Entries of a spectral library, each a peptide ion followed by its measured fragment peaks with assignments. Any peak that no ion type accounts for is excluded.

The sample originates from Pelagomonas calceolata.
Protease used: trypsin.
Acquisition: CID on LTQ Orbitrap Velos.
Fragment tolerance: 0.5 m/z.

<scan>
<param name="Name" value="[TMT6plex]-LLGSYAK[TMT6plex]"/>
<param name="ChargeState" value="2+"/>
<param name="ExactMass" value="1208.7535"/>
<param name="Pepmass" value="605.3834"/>
<peak_mz>315.33 343.23 376.21 447.29 456.32 513.40 610.46 697.41 754.44 755.50 763.40 867.53 868.54</peak_mz>
<int>33 62 48 35 44 26 21 29 100 43 28 51 23</int>
<label>"a1" "b1" "y1" "y2" "b2" "b3" "y3" "y4" "y5" "y5 isotope" "b5" "y6" "y6 isotope"</label>
</scan>
Certainty: 90%
Alternative assignments: [TMT6plex]-LIGSYAK[TMT6plex] 5%

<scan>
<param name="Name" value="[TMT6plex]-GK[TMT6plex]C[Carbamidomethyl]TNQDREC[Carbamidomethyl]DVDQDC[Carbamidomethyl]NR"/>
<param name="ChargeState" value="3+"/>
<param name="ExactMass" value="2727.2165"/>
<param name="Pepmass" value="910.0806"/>
<peak_mz>432.15 449.13 450.29 632.12 675.29 692.34 693.24 734.20 760.81 774.47 912.14 961.70 1019.38 1083.15 1140.47 1262.67 1263.62 1277.99</peak_mz>
<int>6 26 5 9 15 37 11 30 9 3 13 3 100 3 19 19 10 12</int>
<label>"y3-NH3" "y3" "y3 isotope" "b7++" "y5-NH3" "y5" "y5 isotope" "y11++" "b15+++" "b9++" "b11++ or y14++" "b12++" "b13++ or b5" "b14++" "b15++" "b7" "b7 isotope" "b17++"</label>
</scan>
Certainty: 99%

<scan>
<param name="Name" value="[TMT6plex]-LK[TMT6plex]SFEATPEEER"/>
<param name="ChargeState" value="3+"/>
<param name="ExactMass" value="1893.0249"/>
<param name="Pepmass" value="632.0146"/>
<peak_mz>304.15 343.30 350.85 394.28 433.26 467.92 532.44 567.96 609.62 659.41 660.32 731.91 776.52 831.51 860.66 960.49 1235.87 1236.87</peak_mz>
<int>58 7 7 13 20 20 100 79 6 35 9 60 26 29 43 11 14 10</int>
<label>"y2" "b1" "b2++" "b3++" "y3" "b4++" "b5++" "b6++" "b7-H2O++" "y5" "y5 isotope" "b9++" "y11++" "y7" "b11++" "y8" "b7" "b7 isotope"</label>
</scan>
Certainty: 99%

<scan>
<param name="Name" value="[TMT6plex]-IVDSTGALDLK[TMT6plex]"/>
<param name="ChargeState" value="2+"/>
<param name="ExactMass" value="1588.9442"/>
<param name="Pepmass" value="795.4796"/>
<peak_mz>315.25 343.21 376.28 377.22 442.29 489.36 490.39 557.36 558.35 604.40 644.36 700.44 717.47 718.45 727.41 745.42 746.39 802.45 845.53 846.53 873.50 874.53 946.56 947.59 986.54 987.65 1015.63 1033.66 1034.64 1101.61 1102.65 1148.64 1149.71 1214.75 1215.78 1247.69 1248.69</peak_mz>
<int>9 24 26 5 13 100 22 83 22 12 10 9 19 7 4 12 6 4 21 7 12 8 11 6 11 5 5 64 22 63 30 17 5 7 5 21 11</int>
<label>"a1" "b1" "y1" "y1 isotope" "b2" "y2" "y2 isotope" "b3" "b3 isotope" "y3" "b4" "y4-NH3" "y4" "y4 isotope" "b5-H2O" "b5" "b5 isotope" "b6" "y6" "y6 isotope" "b7" "b7 isotope" "y7" "y7 isotope" "b8" "b8 isotope" "y8-H2O" "y8" "y8 isotope" "b9" "b9 isotope" "y9" "y9 isotope" "b10" "b10 isotope" "y10" "y10 isotope"</label>
</scan>
Certainty: 99%